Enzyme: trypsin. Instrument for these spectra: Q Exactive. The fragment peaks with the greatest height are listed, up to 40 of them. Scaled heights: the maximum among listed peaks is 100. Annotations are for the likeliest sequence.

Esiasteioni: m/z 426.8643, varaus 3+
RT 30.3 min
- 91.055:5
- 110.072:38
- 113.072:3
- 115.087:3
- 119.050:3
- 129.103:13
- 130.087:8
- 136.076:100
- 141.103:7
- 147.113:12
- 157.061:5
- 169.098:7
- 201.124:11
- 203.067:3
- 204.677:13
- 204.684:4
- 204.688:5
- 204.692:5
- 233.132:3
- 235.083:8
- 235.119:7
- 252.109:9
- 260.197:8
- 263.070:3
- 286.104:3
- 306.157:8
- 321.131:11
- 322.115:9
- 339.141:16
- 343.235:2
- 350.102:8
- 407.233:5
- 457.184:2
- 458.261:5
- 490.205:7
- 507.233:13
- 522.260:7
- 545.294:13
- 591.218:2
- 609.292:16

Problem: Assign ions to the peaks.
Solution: 110.072: H immonium, 129.103: y(1)-H2O, 130.087: y(1)-NH3, 136.076: Y immonium, 141.103: PA-CO internal, 147.113: y(1), 169.098: PA internal, 203.067: SD internal, 235.119: HP internal, 252.109: NH internal, 260.197: y(2), 263.070: DM[Oxidation] internal, 306.157: HPA internal, 321.131: b(3)-H2O, 322.115: b(3)-NH3, 339.141: b(3), 343.235: y(3)-CH4SO, 350.102: SDM[Oxidation] internal, 407.233: y(3), 458.261: y(4)-CH4SO, 490.205: b(5)-NH3, 507.233: b(5), 522.260: y(4), 545.294: y(5)-CH4SO, 609.292: y(5)

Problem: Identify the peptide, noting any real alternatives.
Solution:
* SNHPAYSDM[Oxidation]IK [high]

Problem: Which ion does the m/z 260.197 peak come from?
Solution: m/z 260.197 = y(2); the last 2 residues (IK), charge 1+.

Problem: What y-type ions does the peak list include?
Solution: y1, y2, y3, y4 and y5.